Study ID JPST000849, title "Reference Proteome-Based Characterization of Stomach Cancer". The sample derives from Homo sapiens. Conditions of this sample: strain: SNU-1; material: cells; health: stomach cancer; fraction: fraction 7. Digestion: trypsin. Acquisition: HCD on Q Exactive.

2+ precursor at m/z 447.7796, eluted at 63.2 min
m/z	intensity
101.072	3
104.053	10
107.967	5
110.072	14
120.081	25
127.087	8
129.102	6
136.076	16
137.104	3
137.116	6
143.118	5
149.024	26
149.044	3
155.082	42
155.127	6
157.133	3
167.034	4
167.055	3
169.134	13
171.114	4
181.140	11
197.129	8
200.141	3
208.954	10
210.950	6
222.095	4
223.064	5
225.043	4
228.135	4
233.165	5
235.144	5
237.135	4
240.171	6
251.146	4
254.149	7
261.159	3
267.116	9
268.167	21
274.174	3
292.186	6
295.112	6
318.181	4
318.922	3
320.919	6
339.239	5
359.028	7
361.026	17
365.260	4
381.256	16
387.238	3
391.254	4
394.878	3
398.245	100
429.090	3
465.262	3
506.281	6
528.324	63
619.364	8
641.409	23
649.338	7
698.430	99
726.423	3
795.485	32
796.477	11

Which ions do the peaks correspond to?
immonium F 120.081 | PG-28 internal 127.087 | GI-28 internal 143.118 | PG internal 155.082 | a2 169.134 | GI internal 171.114 | y1 181.140 | b2 197.129 | IF-28 internal 233.165 | y2-17 251.146 | b3 254.149 | IF internal 261.159 | PGI internal 268.167 | GIF internal 318.181 | y3 381.256 | y7(2+) 398.245 | y4 528.324 | y5 641.409 | y6 698.430 | y7 795.485

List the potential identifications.
VPGIFISR[Label:13C(6)] 99%

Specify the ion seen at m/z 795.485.
m/z 795.485, ion y7, the last 7 residues (PGIFISR), charge 1+.